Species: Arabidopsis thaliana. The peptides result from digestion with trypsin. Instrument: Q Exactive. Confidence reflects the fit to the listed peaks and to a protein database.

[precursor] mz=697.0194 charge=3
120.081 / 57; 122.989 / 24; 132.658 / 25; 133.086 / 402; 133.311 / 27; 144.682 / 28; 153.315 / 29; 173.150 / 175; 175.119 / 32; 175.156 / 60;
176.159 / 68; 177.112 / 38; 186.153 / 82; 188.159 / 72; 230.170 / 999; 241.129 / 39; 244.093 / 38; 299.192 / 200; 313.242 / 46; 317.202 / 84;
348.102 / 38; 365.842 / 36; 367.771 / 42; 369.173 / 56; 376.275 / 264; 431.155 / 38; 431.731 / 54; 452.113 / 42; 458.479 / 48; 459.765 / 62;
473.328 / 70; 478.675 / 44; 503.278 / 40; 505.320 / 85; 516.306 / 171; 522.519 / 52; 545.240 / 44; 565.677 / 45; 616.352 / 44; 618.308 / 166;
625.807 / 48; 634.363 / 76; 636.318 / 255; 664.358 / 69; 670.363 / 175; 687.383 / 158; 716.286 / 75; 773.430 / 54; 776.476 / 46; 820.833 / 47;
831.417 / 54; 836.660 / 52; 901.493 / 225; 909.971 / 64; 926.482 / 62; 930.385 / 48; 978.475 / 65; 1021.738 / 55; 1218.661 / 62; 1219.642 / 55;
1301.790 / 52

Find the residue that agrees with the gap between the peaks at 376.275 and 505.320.
The gap amounts to 129.045; the matching residue is glutamate (E) at residue mass 129.043.

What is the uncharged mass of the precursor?
Computed: 2088.036 Da. Method: (m/z − 1.00728) × 3.

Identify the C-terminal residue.
K, that is, lysine.

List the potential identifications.
(+229.16)-S(+79.97)FGDVNEIGAREEK(+229.16)
Match confidence: secure

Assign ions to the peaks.
376.28 = y1; 505.32 = y2; 634.36 = y3; 459.77 = y6 2+; 516.31 = y7 2+; 687.38 = y10 2+; 716.29 = b4; 616.35 = y3-H2O; 773.43 = y4-NH3; 901.49 = y6-NH3; 503.28 = b3-H3PO4; 618.31 = b4-H3PO4; 831.42 = b6-H3PO4; 369.17 = a1; 664.36 = precursor-H3PO4 3+; 120.08 = imm. F; 230.17 = whole tag

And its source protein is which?
Probable clathrin assembly protein At4g32285 (At4g32285, Q8S9J8), residues 207 to 220 (shared; other genes: 1).

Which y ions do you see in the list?
y1, y2, y3, y6, y7 and y10.

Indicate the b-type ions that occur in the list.
b4.